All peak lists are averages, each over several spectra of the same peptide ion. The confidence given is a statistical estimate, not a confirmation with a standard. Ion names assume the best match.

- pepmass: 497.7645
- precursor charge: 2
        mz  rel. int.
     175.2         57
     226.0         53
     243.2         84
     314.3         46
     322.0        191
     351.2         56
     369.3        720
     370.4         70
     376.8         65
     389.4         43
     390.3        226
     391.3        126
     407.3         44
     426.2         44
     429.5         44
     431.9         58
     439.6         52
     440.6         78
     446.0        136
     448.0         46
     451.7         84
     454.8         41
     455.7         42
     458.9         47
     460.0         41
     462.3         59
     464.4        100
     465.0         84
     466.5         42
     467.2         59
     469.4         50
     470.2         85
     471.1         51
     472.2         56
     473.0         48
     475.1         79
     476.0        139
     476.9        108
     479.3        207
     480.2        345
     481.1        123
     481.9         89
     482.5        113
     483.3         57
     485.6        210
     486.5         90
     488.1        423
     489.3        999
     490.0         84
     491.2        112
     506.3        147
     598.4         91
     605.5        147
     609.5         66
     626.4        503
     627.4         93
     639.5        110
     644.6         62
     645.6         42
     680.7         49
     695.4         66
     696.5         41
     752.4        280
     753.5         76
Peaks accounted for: 175.2 y1; 243.2 b2; 369.3 y3; 370.4 y3 M+1; 376.8 y6 2+; 390.3 b3; 472.2 b4-NH3; 506.3 y4; 598.4 a5; 605.5 y5; 626.4 b5; 627.4 b5 M+1; 695.4 a6; 752.4 y6; 753.5 y6 M+1
Proposed sequence: NQFVHPPR [99%]
Mods: none
Formula: C45H67N15O11
Share of listed intensity explained: 33%
Source protein: Unconventional myosin-Ie (Myo1e, Q63356)
Protein positions: 968-975

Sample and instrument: The sample was prepared from Rattus norvegicus. Ion dissociation was performed by CID. Fragment tolerance: 0.5 m/z.